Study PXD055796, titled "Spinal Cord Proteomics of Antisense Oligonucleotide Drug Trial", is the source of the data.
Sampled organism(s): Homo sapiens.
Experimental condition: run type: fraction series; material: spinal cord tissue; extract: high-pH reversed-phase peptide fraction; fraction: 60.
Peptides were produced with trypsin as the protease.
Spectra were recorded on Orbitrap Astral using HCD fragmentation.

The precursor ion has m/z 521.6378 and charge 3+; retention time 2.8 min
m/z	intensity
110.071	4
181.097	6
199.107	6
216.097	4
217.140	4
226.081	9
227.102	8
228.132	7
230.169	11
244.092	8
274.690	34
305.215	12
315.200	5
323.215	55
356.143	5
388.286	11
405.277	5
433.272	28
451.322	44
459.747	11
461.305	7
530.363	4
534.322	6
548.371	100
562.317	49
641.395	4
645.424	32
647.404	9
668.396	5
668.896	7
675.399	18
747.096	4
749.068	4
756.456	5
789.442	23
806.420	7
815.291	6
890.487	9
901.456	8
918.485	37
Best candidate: [+304.2071]-QELNEPPK[+304.2071], 99%
Mods: a TMTpro tag on the N-terminus and a TMTpro tag on K8 | Chemical formula: C57[13C]14H117N13[15N]4O21 | Mass error: -2.9 ppm | Explained intensity: 84% | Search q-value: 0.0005 | Protein: PDZ and LIM domain protein 1 (PDLIM1, O00151) | Species: Homo sapiens
Ions assigned: 451.322 y1 | 548.371 y2 | 274.690 y2²⁺ | 645.424 y3 | 323.215 y3²⁺ | 433.272 b1 | 562.317 b2 | 675.399 b3 | 789.442 b4 | 918.485 b5 | 530.363 y2-H2O | 756.456 y4-H2O | 901.456 b5-NH3 | 405.277 a1 | 534.322 a2 | 647.404 a3 | 890.487 a5 | 199.107 internal EP-CO | 216.097 internal NE-CO | 226.081 internal NE-H2O | 227.102 internal EP | 228.132 internal LN | 244.092 internal NE | 305.215 cleaved tag